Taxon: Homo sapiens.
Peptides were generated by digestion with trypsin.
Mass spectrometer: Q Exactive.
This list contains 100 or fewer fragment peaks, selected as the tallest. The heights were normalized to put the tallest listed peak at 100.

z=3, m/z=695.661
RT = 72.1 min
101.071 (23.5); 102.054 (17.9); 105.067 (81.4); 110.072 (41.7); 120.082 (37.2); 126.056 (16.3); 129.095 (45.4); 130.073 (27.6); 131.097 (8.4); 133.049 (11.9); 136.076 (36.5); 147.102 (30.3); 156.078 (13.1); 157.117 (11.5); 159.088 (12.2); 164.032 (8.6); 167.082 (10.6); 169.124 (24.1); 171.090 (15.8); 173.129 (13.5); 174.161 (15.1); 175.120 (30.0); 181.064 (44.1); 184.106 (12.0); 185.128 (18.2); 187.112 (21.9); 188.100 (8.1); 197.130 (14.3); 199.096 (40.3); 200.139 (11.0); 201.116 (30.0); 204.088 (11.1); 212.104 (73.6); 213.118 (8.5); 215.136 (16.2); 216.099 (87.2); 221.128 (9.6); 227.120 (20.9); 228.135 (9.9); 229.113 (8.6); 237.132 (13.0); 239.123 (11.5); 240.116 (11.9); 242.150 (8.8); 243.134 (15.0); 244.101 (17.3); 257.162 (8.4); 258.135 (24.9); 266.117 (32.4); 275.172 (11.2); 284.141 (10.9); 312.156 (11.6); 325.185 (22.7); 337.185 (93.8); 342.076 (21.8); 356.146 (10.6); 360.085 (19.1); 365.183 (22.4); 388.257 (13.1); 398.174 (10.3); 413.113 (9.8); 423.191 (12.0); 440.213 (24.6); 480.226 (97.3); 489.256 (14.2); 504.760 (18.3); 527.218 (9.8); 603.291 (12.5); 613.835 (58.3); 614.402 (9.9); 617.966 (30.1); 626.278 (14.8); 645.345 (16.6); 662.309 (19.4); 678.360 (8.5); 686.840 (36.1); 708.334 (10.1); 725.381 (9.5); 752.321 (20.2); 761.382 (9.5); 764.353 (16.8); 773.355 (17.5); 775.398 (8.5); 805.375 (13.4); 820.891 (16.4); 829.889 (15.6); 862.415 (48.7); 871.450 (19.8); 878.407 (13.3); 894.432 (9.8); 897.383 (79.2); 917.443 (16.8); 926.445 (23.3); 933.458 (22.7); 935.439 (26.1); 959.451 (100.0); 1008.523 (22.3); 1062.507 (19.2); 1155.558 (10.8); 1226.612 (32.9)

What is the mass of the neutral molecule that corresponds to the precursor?
Neutral mass: 2083.961 Da; formula: (m/z − 1.00728) × 3.

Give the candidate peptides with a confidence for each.
SQPNLDTCAFHEQPELQK, 99%

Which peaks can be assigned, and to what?
b2 (216.10) | b16-NH3^2 (897.38) | H immonium (110.07) | F immonium (120.08) | y10 (1226.61) | y16^2 (935.44) | PNLD internal (440.21) | Q immonium (101.07) | y16-H2O^2 (926.45) | PNL internal (325.19) | y8 (1008.52) | y7 (871.45) | y8^2 (504.76) | E immonium (102.05) | y13^2 (773.36) | y13-H2O^2 (764.35) | y14-H2O^2 (820.89) | y14^2 (829.89) | y15-NH3^2 (878.41) | y3 (388.26) | y2 (275.17) | y9 (1155.56) | y6-NH3 (725.38) | y2-H2O (257.16) | a2 (188.10)

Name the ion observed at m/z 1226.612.
That peak, m/z 1226.612, is y10: the last 10 residues (AFHEQPELQK), charge 1+.

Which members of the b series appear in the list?
b2.